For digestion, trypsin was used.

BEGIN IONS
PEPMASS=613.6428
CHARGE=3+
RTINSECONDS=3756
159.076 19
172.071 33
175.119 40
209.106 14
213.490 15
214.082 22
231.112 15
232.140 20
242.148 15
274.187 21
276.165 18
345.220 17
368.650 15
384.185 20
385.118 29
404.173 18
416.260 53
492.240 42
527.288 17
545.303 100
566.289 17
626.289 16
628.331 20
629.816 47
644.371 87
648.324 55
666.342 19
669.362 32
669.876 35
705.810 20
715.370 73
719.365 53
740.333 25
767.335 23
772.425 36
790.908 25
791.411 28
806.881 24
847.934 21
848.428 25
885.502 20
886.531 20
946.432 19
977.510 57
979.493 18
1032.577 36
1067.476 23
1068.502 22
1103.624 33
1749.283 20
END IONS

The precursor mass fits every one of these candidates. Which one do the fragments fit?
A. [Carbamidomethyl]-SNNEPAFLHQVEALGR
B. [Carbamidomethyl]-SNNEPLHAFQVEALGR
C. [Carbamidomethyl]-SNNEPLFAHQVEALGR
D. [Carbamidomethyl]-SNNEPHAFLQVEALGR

Candidate D: [Carbamidomethyl]-SNNEPHAFLQVEALGR. Number of matched b and y ions: 11 for A, 11 for B, 11 for C and 16 for D.

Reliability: very likely, 85%
What each peak is:
* 545.30 = y_5
* 644.37 = y_6
* 416.26 = y_4
* 175.12 = y_1
* 772.43 = y_7
* 1032.58 = y_9
* 1103.62 = y_10
* 669.36 = y_12(2+)
* 791.41 = y_14(2+) M+1
* 848.43 = y_15(2+) M+1
* 790.91 = y_14(2+)
* 1067.48 = b_9
* 847.93 = y_15(2+)
* 232.14 = y_2
* 885.50 = y_8
* 404.17 = b_7(2+)
* 527.29 = y_5-H2O
* 345.22 = y_3
* 368.65 = b_6(2+)
* 231.11 = a_2
* 242.15 = internal-LQ